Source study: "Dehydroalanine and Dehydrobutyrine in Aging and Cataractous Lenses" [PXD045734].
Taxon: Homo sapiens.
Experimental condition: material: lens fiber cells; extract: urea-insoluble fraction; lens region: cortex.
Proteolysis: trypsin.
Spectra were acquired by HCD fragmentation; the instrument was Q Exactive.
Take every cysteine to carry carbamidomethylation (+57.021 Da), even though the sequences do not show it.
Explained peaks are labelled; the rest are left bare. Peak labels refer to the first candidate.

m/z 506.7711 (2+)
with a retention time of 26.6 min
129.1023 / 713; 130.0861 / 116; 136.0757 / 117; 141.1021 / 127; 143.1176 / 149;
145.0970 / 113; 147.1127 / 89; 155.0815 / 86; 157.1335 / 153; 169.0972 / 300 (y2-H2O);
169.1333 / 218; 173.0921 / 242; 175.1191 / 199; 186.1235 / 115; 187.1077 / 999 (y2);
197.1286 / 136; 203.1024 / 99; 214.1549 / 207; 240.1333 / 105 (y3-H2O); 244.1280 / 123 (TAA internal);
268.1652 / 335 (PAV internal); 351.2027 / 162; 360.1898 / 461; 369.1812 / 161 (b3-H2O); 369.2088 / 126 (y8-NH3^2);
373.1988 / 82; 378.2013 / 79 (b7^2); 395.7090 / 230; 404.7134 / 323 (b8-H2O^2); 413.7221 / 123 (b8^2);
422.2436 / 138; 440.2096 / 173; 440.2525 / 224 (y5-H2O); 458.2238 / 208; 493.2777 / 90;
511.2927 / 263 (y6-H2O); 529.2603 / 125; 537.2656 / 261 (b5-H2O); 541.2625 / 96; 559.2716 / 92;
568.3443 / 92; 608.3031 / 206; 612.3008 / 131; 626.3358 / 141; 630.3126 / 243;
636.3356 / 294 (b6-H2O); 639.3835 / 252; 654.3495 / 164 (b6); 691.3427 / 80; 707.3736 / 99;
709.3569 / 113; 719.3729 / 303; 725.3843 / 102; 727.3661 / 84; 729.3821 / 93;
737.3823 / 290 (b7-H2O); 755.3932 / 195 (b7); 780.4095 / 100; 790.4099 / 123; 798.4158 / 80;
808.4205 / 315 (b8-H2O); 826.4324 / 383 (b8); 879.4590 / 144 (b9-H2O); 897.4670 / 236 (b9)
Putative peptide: EEKPAVTAAP (65%)
Precursor neutral mass: 1011.528 Da